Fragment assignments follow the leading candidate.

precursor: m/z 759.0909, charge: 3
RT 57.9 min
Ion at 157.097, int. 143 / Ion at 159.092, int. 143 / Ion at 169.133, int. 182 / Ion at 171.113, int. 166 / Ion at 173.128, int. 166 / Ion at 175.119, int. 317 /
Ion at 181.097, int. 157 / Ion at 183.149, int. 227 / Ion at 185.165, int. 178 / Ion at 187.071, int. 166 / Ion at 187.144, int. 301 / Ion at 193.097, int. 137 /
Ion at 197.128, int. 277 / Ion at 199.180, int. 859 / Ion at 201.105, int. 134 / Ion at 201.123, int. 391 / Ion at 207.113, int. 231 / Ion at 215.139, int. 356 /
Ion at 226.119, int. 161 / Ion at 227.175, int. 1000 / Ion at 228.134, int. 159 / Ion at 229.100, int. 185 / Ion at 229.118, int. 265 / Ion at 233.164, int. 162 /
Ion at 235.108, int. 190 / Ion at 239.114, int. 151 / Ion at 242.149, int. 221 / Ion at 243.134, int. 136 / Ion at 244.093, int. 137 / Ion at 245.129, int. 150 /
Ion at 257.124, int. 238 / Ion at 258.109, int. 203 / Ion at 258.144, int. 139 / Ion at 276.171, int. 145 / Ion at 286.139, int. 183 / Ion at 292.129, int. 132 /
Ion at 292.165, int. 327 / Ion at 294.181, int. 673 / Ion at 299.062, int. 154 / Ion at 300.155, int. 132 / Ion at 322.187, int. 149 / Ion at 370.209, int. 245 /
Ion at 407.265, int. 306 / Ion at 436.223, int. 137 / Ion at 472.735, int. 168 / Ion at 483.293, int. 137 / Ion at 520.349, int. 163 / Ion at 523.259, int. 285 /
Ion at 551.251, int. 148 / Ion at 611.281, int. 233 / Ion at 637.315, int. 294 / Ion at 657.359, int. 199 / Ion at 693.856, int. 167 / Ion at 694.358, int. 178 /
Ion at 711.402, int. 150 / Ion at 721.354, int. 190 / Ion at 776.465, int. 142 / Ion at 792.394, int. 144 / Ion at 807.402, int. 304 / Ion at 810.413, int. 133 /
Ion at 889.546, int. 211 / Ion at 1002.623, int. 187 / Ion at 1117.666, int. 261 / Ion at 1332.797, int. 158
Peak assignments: 294.181 is y2, 407.265 is y3, 520.349 is y4, 776.465 is y6, 889.546 is y7, 1117.666 is y9, 611.281 is b5, 807.402 is b7, 472.735 is b8^2+, 523.259 is b9^2+, 637.315 is b11^2+, 693.856 is b12^2+, 276.171 is y2-18, 370.209 is int IQQ, 483.293 is int IIQQ, 694.358 is b12^2+ iso1
Top hit: GDYKFPVHTLDIIQQIIFK
P(correct): 99%
Lower-ranked matches: none close
Elemental formula: C109H167N25O28; Explained intensity: 27%; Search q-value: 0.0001; Protein: HD domain protein (RIL182_00630, C7G585); Taxon: Roseburia intestinalis; Precursor neutral mass: 2274.251 Da; Residues the ladder does not order: G1-F5, P6-V7, F18-K19

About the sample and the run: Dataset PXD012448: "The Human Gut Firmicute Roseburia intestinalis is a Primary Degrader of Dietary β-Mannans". In terms of species, the sample is from Roseburia intestinalis L1-82. Sample conditions: strain: L1-82; genome: PRJNA30005; medium: YCFA with 0.5% glucose; time: mid-exponential phase. Digestion enzyme: trypsin. The instrument in this experiment was Q Exactive; ions were fragmented by HCD.